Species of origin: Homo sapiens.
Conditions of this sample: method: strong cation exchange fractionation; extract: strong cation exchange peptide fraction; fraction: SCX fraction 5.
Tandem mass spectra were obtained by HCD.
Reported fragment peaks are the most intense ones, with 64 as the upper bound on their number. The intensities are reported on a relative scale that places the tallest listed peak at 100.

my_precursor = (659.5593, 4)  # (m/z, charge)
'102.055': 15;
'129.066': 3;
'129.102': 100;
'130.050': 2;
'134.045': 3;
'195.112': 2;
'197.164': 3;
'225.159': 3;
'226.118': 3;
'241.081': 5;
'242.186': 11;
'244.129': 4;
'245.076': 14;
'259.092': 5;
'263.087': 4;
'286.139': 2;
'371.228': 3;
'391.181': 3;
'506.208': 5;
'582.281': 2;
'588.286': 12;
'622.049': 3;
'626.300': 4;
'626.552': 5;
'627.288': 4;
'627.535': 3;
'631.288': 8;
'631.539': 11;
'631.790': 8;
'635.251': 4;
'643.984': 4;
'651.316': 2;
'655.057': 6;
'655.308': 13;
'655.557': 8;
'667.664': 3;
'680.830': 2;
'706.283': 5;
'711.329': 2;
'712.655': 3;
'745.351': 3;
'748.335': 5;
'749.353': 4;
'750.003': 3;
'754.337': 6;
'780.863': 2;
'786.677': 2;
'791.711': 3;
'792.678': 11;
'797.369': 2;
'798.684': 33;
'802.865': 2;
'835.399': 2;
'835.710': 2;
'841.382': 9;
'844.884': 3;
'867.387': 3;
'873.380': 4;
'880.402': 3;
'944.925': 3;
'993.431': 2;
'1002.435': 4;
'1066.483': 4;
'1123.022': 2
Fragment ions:
y1 +D: 134.045
y2 +E: 263.087
y3 +K: 391.181
y4 +D: 506.208
y5 +E: 635.251
y6 +A: 706.283
y14+++: 588.286
y17+++ +EED: 712.655
y19+++ +EE: 798.684
y20+++ +K: 841.382
y20++++: 631.288
b2 +LK: 242.186
b3 +E: 371.228
b7: 873.380
b15+++: 643.984
b16+++ +A: 667.664
b18++ +ED: 1123.022
b19+++ +K: 791.711
y2-H2O: 245.076
b2-NH3: 225.159
precursor-H2O++++: 655.057
precursor-NH3++++: 655.308
imm E: 102.055
y20++++ isotope: 631.539
y20++++ 2nd isotope: 631.790
precursor-NH3++++ isotope: 655.557
Proposed peptides:
- LKEEEEDKKRKEEEEAEDKED	99%
PTMs: none; Chemical formula: C107H175N29O48; Calculated monoisotopic mass: 2634.2144 Da; Source protein: Calreticulin (CALR, P27797); Position in protein: 367-387; Neutral mass: 2634.208 Da; Residues whose order the peaks leave open: E5-D7, K8-E15